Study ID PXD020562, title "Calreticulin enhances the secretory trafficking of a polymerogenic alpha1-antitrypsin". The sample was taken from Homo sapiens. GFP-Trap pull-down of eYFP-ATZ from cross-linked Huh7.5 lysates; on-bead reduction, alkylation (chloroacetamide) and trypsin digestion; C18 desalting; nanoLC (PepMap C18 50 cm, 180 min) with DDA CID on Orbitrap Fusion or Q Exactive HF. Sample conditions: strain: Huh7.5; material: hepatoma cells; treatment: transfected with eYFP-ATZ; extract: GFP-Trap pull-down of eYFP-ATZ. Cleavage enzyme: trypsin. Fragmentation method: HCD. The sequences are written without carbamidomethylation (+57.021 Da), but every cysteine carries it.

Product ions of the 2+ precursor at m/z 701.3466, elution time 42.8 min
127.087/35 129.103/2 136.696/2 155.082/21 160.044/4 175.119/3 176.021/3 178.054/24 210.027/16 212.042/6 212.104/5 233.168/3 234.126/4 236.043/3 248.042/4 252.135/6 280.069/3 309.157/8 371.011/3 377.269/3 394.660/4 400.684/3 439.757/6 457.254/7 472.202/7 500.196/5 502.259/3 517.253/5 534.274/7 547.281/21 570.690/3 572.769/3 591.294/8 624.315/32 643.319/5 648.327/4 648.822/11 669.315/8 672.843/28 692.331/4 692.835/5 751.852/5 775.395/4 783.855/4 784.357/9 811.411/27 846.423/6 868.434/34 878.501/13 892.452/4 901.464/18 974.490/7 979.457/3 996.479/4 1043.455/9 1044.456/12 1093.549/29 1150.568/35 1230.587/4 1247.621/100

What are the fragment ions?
{"175.119": "y1", "457.254": "y4", "643.319": "y6", "811.411": "y8", "868.434": "y9", "996.479": "y10", "1093.549": "y11", "547.281": "y11++", "1150.568": "y12", "1247.621": "y13", "624.315": "y13++", "672.843": "y14++", "155.082": "b2", "252.135": "b3", "309.157": "b4", "534.274": "b6", "591.294": "b7", "979.457": "y10-NH3", "1230.587": "y13-NH3", "234.126": "b3-H2O", "127.087": "a2", "692.835": "precursor-NH3++"}

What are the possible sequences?
GPPGPQGPAGEQGPR
P(correct): 99%

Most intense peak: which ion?
The ion at m/z 1247.621 is y13, corresponding to the last 13 residues (PGPQGPAGEQGPR), charge 1+.